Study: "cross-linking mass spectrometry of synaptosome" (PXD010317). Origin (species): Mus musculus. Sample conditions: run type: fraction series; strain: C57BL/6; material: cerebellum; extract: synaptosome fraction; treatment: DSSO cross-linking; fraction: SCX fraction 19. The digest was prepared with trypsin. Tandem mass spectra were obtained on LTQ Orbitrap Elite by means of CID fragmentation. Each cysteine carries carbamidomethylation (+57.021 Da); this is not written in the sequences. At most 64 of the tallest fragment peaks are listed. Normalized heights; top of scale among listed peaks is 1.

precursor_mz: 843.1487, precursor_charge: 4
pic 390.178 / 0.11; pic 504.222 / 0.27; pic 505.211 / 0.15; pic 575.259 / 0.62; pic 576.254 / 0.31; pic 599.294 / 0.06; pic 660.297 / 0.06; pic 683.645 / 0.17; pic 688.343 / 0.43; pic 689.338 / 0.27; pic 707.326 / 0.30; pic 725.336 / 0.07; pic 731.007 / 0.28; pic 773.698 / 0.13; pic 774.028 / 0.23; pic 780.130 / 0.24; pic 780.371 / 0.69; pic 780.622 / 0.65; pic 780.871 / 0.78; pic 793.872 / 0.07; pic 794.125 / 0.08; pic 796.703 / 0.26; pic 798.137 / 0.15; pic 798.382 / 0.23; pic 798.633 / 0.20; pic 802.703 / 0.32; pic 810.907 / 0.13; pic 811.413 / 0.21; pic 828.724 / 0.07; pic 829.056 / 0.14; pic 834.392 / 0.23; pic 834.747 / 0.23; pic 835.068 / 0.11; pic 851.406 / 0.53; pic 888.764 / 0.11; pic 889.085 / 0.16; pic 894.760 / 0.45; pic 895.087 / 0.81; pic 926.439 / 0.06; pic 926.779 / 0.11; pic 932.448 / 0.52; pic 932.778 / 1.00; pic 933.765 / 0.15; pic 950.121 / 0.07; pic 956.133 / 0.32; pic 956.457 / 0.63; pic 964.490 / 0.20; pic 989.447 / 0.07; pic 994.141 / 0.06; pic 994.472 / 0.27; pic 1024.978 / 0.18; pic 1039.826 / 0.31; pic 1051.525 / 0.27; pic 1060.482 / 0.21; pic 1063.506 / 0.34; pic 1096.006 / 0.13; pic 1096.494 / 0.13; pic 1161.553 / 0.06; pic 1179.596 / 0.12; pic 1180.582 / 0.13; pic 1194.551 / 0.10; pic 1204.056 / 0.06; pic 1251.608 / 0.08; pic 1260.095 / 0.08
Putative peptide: RAEMNGLAAQGRYEGSGDGGAAAQSLYIANHAY - 90%
Molecular formula: C142H217N45O49S
Share of listed intensity explained: 53%
Cleavages seen: 13 of 32
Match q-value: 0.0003
Protein: Fructose-bisphosphate aldolase C (Aldoc, P05063)
Position in protein: 331-363
Labelled peaks:
b28^3+i	932.778
b27^3+i	895.087
y5	575.259
y7	851.406
b28^3	932.448
b27^3	894.760
y6	688.343
b32^3	1063.506
b25^3	802.703
b29^3	956.133
b31^3	1039.826
b22^3	707.326
b23^3	731.007
y4	504.222
y9	1051.525
b24^3+i	774.028
b22^2	1060.482
y8	964.490
b21^2	1024.978
b21^3	683.645
b24^3	773.698
b23^2	1096.006
y3	390.178
b25-18^2	1194.551
b26^2	1260.095
b20^2	989.447
b30^3	994.141